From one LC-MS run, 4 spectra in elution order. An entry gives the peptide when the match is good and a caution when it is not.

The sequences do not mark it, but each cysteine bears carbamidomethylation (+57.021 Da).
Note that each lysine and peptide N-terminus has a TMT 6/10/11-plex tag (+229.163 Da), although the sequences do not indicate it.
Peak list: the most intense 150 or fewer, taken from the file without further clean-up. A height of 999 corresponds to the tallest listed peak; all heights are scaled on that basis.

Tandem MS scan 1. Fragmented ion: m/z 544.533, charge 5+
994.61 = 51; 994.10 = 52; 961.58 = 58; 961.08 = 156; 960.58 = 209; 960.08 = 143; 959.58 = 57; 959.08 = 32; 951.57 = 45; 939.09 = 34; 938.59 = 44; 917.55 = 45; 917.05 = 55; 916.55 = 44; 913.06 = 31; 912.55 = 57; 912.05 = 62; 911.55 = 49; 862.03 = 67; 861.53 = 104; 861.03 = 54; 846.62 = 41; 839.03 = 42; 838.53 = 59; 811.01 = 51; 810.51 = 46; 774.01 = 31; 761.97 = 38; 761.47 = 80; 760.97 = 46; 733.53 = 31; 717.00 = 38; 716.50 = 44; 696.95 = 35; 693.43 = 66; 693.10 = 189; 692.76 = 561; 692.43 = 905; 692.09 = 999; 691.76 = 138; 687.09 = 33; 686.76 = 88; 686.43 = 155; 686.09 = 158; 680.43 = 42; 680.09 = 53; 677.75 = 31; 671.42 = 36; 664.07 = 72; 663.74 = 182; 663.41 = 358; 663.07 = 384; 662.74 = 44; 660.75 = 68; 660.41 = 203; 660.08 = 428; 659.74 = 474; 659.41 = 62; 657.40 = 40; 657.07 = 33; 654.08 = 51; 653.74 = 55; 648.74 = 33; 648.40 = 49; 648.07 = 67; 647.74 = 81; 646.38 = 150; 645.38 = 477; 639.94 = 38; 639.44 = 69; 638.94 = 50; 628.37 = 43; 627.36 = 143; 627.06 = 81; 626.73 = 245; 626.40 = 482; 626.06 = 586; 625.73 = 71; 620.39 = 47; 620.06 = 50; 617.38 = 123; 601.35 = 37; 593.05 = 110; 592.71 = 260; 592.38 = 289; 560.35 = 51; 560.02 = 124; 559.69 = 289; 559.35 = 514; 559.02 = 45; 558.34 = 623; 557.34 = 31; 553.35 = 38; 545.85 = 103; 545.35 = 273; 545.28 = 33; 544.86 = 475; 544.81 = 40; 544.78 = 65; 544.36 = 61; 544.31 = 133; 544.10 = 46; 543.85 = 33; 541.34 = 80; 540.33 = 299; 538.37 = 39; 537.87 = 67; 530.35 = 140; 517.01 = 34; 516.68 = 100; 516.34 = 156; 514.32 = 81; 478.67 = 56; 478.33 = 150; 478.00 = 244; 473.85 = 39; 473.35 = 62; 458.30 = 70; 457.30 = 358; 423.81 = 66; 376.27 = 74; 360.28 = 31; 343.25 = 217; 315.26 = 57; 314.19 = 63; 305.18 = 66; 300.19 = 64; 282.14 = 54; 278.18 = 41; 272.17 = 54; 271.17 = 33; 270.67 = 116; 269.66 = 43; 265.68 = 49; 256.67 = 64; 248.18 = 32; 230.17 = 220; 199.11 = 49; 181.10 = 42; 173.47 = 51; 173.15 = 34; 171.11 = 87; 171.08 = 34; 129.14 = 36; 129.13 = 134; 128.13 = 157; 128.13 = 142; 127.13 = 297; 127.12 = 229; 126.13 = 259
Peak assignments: none made
Proposed sequence: unassigned

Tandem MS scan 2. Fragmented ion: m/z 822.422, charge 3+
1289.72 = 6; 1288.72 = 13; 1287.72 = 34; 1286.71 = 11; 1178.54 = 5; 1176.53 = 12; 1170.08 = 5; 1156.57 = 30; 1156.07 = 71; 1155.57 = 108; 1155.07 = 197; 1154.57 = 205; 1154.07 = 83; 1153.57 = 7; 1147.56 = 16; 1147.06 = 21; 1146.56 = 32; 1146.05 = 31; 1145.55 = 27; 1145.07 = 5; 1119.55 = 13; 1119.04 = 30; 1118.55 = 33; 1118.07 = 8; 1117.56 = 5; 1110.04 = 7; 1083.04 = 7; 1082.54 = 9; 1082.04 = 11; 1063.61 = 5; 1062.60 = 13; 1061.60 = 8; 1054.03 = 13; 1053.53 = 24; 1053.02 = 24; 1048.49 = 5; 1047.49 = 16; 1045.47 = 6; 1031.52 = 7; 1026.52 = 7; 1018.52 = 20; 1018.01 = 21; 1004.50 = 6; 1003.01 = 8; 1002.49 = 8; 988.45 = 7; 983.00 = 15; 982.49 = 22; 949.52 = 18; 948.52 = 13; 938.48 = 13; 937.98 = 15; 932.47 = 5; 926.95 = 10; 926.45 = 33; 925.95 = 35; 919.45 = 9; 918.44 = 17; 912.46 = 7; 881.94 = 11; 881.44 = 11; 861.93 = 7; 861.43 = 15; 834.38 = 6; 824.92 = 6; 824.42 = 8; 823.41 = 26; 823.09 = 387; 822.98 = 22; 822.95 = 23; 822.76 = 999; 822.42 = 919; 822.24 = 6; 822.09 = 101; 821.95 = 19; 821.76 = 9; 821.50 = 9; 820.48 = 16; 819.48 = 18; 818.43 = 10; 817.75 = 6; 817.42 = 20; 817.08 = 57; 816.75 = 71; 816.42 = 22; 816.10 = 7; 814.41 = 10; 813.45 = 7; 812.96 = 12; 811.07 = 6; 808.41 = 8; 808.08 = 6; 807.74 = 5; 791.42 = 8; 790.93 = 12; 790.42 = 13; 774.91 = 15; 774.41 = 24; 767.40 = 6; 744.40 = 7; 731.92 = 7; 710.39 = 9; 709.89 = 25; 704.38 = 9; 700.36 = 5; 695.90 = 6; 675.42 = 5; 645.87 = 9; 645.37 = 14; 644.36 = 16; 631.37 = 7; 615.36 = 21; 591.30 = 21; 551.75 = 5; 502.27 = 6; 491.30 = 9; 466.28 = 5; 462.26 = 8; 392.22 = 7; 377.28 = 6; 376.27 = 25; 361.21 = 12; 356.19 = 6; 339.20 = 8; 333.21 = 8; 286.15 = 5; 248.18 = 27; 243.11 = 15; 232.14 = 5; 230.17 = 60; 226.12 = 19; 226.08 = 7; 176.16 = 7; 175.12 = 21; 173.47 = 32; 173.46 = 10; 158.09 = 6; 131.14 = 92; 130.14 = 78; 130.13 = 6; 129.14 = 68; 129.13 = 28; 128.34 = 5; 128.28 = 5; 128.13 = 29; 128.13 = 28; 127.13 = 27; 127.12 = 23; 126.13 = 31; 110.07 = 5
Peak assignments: none made
Proposed sequence: no reliable match

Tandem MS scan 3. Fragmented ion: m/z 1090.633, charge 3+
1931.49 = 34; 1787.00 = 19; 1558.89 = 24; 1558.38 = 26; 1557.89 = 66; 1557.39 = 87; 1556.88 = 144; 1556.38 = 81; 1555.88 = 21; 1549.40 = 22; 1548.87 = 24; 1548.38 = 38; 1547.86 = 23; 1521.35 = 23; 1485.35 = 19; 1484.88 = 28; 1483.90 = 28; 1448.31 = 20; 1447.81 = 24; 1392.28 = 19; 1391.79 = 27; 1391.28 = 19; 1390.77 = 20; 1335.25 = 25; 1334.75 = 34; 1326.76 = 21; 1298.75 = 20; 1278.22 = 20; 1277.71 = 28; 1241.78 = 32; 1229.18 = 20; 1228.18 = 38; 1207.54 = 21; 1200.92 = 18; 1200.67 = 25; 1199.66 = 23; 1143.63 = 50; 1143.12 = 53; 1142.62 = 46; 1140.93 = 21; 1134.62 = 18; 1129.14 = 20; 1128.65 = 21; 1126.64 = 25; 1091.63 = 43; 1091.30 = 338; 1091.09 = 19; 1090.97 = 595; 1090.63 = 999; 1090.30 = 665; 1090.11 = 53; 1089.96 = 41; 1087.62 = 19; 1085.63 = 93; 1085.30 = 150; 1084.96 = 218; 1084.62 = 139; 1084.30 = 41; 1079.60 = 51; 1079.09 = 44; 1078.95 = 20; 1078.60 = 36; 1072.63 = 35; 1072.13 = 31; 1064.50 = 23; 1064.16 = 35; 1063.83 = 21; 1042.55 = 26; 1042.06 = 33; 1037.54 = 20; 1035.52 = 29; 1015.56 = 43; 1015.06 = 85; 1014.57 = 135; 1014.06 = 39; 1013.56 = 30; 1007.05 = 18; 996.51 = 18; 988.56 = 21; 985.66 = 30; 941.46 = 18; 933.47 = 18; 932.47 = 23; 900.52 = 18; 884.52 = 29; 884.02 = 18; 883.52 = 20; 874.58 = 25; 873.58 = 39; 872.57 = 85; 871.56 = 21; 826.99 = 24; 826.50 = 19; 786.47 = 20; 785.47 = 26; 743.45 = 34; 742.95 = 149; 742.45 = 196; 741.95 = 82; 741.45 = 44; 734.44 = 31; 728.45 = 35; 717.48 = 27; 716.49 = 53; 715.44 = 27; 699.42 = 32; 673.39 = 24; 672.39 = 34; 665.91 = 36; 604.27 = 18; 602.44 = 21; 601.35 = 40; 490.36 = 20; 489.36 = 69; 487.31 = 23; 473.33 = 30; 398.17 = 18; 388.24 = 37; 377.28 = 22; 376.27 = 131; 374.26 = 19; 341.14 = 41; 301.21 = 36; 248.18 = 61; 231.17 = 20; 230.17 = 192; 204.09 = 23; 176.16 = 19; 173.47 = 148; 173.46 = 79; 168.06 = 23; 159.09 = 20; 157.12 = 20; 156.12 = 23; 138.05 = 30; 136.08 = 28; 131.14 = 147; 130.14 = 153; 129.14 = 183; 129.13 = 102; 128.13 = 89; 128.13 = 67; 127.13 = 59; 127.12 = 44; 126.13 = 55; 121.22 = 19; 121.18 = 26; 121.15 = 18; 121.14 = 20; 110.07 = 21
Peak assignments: none made
Proposed sequence: no peptide assigned
A peptide near this m/z would explain some peaks: ASVNALNNLKPANFDQQLGVNIIK (3+, m/z 1090.30): 376.27 is y1, 388.24 is b2, 487.31 is b3, 489.36 is y2, 601.35 is b4, 602.44 is y3, 672.39 is b5, 716.49 is y4, 785.47 is b6, 872.57 is y6, 985.66 is y7, 1013.56 is b8, 1126.64 is b9, 1241.78 is y9, 1483.90 is b10

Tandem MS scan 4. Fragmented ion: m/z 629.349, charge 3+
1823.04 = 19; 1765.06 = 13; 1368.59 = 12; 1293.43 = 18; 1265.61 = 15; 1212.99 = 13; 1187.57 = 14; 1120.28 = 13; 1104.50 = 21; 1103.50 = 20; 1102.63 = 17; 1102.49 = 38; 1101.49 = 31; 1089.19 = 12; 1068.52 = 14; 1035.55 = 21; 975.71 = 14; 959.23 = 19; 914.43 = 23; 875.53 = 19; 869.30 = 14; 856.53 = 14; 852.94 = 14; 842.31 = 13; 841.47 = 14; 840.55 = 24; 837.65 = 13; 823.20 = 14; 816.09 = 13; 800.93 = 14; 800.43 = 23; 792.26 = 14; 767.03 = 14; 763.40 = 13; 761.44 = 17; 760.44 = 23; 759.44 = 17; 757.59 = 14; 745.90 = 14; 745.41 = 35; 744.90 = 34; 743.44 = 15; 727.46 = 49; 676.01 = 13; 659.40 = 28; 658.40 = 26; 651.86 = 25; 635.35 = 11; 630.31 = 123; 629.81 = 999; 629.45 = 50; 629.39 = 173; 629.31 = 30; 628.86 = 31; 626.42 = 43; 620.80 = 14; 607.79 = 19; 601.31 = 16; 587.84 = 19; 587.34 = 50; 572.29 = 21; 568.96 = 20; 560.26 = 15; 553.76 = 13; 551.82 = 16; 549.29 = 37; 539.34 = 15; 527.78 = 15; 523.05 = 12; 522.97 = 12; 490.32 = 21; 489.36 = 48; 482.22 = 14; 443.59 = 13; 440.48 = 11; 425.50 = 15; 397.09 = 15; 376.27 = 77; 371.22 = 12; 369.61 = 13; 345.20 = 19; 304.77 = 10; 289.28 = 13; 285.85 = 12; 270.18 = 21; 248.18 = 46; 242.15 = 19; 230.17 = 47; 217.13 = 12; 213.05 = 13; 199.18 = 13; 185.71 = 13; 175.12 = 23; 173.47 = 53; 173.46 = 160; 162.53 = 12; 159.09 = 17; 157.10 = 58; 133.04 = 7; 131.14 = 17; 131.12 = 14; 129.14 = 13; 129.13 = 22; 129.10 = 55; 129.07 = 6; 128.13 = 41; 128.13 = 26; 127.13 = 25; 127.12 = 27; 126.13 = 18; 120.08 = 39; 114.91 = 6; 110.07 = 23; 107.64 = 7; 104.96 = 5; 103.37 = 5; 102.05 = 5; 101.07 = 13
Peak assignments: none made
Proposed sequence: unknown

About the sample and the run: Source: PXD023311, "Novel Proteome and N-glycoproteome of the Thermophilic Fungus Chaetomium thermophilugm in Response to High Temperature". The biological source of the sample is Thermochaetoides thermophila. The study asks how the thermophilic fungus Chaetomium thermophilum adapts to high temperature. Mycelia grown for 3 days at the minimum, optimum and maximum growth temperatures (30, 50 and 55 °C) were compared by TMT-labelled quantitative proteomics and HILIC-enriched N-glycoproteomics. Recorded for this sample: strain: CGMCC 3.17990; material: mycelium; medium: CCM medium; time: 3 days growth; temperature: 30, 50 and 55 °C mixed in one TMT set; fraction: 8. Protease for the digest: trypsin. Acquisition: HCD on Q Exactive Plus.